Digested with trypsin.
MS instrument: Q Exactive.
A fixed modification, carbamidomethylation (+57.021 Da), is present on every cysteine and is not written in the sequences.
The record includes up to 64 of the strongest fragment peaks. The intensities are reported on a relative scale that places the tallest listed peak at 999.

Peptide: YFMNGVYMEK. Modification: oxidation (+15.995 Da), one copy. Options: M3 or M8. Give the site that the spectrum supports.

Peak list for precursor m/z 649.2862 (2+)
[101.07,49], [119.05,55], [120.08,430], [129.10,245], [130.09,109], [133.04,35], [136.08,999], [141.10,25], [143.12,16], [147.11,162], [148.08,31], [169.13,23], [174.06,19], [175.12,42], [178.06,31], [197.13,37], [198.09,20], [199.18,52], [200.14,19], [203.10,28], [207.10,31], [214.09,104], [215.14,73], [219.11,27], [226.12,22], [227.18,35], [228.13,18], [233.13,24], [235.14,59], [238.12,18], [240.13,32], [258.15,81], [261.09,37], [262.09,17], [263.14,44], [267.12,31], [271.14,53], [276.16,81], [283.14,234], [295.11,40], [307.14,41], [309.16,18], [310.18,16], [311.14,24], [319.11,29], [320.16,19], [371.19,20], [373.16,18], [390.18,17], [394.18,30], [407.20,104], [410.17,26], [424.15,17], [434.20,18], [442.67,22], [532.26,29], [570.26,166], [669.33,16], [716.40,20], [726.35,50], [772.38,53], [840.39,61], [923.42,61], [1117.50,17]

The site turns out to be M3: YFM(ox)NGVYMEK. There is a fit between y3 at 407.20, y4 at 570.26 and y7 at 840.39 and M3, and none between y3 at 407.20, y4 at 570.26 and y7 at 840.39 and M8.

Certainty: 0.99
Labelled peaks: immonium F = 120.08 | y1-H2O = 129.10 | y1-NH3 = 130.09 | immonium Y = 136.08 | y1 = 147.11 | internal-VY-CO = 235.14 | y2-H2O = 258.15 | internal-ME = 261.09 | internal-M(ox)N = 262.09 | internal-VY = 263.14 | internal-FM(ox)-CO = 267.12 | internal-NGV = 271.14 | y2 = 276.16 | a2 = 283.14 | internal-FM(ox) = 295.11 | b2 = 311.14 | internal-M(ox)NG = 319.11 | internal-GVY = 320.16 | b3-CH4SO = 394.18 | y3 = 407.20 | internal-YME = 424.15 | internal-NGVY = 434.20 | y4 = 570.26 | y5 = 669.33 | y6 = 726.35 | y7 = 840.39 | y8-CH4SO = 923.42